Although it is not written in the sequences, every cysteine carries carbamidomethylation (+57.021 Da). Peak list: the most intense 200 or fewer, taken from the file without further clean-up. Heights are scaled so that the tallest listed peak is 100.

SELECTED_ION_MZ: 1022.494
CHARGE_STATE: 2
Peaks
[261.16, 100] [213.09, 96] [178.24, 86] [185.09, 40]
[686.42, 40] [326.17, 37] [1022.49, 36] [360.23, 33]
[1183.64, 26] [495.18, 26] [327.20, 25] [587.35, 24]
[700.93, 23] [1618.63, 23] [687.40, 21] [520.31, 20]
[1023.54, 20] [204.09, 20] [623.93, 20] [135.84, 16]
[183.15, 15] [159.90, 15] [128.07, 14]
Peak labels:
* 261.16 = y(2) +NK
* 360.23 = y(3) +V
* 587.35 = y(5) +NL
* 686.42 = y(6) +V
* 213.09 = b(2) +DP
* 326.17 = b(3) +I
* 1183.64 = y(10)-64
* 185.09 = a(2)
* 327.20 = internal IVN
Possible sequences:
1) DPINDGGQWDM[+15.9949]IVNLVNK 90%
PTMs: oxidation on M11 | Formula: C88H138N24O30S | Matched intensity: 54% | Bonds covered: 6 of 17 | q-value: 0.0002

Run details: Species in the dataset: Spodoptera frugiperda and Trichoplusia ni. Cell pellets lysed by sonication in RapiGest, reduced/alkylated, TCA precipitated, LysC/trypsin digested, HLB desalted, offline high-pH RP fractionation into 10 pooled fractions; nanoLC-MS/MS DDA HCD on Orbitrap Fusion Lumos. Sample details: strain: High Five; material: cells; extract: tryptic peptides, high pH reversed-phase prefractionated; method: MaxQuant Andromeda peak list, HCD FTMS. Digestion was done with trypsin. Multiply charged fragments may be listed at their singly charged m/z, since the data were charge-deconvoluted.